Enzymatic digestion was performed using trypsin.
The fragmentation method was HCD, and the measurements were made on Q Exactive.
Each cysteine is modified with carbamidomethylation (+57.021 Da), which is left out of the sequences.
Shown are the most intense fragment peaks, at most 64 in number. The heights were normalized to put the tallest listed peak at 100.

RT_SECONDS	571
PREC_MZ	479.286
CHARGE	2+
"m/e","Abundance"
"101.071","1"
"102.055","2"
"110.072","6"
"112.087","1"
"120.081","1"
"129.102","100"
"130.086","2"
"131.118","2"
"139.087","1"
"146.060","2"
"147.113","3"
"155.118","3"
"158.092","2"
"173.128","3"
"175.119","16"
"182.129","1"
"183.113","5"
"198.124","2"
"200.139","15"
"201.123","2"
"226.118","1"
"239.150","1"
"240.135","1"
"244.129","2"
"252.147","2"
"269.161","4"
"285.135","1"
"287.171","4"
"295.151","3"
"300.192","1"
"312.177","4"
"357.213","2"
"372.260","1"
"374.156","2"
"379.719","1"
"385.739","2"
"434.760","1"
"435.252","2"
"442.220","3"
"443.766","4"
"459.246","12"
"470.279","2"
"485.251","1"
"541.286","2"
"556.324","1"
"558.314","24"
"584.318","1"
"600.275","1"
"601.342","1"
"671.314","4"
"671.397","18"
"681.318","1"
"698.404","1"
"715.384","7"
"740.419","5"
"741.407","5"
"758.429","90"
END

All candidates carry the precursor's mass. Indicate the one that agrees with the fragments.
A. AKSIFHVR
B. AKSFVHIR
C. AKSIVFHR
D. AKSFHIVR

C fits best. b and y ions with a match: 8 for A, 7 for B, 10 for C and 7 for D.

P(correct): 99%
Explained peaks: 110.072 -> imm H, 112.087 -> imm R-NH3, 120.081 -> imm F, 158.092 -> y1-NH3, 173.128 -> internal SI-CO, 175.119 -> y1, 182.129 -> b2-H2O, 183.113 -> b2-NH3, 200.139 -> b2, 201.123 -> internal SI, 269.161 -> b3-H2O, 285.135 -> internal FH, 287.171 -> b3, 295.151 -> y2-NH3, 300.192 -> internal SIV, 312.177 -> y2, 379.719 -> y6²⁺, 434.760 -> y7-H2O²⁺, 435.252 -> y7-NH3²⁺, 442.220 -> y3-NH3, 443.766 -> y7²⁺, 459.246 -> y3, 470.279 -> parent-H2O²⁺, 541.286 -> y4-NH3, 558.314 -> y4, 671.397 -> y5, 740.419 -> y6-H2O, 741.407 -> y6-NH3, 758.429 -> y6